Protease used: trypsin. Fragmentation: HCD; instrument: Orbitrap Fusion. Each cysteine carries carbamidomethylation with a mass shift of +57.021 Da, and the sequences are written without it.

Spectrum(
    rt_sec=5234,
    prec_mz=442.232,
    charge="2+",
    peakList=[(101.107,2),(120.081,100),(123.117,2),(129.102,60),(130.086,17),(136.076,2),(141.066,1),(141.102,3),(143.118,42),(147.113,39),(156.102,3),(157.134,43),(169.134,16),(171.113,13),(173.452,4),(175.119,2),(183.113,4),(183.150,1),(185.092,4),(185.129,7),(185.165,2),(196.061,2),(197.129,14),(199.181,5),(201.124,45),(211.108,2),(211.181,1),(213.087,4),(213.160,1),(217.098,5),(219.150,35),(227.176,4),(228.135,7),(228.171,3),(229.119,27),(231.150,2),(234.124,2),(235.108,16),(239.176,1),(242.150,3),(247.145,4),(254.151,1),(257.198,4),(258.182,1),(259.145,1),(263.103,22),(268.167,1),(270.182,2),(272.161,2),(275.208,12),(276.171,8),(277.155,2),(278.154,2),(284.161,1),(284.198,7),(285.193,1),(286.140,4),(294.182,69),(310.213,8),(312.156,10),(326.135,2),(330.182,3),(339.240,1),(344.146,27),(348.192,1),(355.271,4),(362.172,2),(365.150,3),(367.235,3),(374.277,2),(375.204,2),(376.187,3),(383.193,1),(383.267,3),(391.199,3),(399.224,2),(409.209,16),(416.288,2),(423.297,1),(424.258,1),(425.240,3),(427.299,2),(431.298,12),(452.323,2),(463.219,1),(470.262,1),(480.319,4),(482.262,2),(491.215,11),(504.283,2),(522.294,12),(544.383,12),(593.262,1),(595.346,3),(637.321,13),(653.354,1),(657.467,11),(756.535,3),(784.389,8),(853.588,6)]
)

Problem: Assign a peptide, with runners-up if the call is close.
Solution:
* VFDLDFK: 0.99

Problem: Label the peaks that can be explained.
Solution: y1 (147.113), y2 (294.182), y3 (409.209), y4 (522.294), y5 (637.321), y6 (784.389), b2 (247.145), b3 (362.172), y1-H2O (129.102), y1-NH3 (130.086), y2-H2O (276.171), y2-NH3 (277.155), y3-H2O (391.199), y4-H2O (504.283), a2 (219.150), int DLD (344.146), int FDL (376.187), int FDLD (491.215), immonium K (101.107), immonium F (120.081)
Likely co-fragmented peptide: ALGIDPVILGVKK, 3+, precursor 441.62. Ions: b2 (185.129), b3 (242.150), y2 (275.208), y3 (374.277), y4 (431.298), b5 (470.262), y5 (544.383), y6 (657.467), y7 (756.535), y8 (853.588)